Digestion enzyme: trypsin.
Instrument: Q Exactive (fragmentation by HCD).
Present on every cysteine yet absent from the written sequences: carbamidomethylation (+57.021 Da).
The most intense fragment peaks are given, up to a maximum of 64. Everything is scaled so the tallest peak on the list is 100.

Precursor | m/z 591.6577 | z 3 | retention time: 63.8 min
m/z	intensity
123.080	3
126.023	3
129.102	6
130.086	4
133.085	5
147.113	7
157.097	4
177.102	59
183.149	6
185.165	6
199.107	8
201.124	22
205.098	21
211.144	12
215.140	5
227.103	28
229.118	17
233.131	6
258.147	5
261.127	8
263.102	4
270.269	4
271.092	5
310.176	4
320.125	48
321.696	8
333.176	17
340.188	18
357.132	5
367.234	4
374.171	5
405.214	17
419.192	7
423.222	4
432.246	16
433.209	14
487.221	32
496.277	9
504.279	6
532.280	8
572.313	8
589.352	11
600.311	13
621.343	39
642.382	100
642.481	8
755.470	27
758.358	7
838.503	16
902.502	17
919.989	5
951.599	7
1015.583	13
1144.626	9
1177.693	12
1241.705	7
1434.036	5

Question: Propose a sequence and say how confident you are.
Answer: {"GFDIVPEIM[Oxidation]IPLVGEK": "99%"}

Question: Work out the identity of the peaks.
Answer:
- 129.10: y1-H2O
- 130.09: y1-NH3
- 147.11: y1
- 157.10: internal-VG
- 177.10: a2
- 183.15: internal-IP-CO
- 199.11: internal-PE-CO
- 201.12: internal-DI-CO
- 205.10: b2
- 211.14: internal-IP
- 227.10: internal-PE
- 229.12: internal-DI
- 233.13: internal-IM[Oxidation]-CO
- 258.15: y2-H2O
- 261.13: internal-IM[Oxidation]
- 263.10: internal-FD
- 320.13: b3
- 321.70: y6^2+
- 333.18: y3
- 340.19: internal-PEI
- 367.23: internal-PLVG
- 405.21: a4
- 432.25: y4
- 433.21: b4
- 487.22: internal-PEIM[Oxidation]
- 496.28: internal-PLVGE
- 504.28: a5
- 532.28: b5
- 600.31: internal-PEIM[Oxidation]I
- 621.34: y11^2+
- 642.38: y6
- 755.47: y7
- 838.50: y8-CH4SO
- 902.50: y8
- 1015.58: y9
- 1144.63: y10

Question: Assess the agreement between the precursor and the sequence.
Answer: A theoretical m/z of 591.6549 puts the error at +4.7 ppm.

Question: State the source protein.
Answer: Pyruvate, phosphate dikinase (ppdK, B0MAG9, Anaerostipes caccae), residues 696 to 711.

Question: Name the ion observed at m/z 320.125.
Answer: Peak at m/z 320.125, assigned b3: the first 3 residues (GFD), charge 1+.

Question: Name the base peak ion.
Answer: For m/z 642.382, the assignment is y6: the last 6 residues (PLVGEK), charge 1+.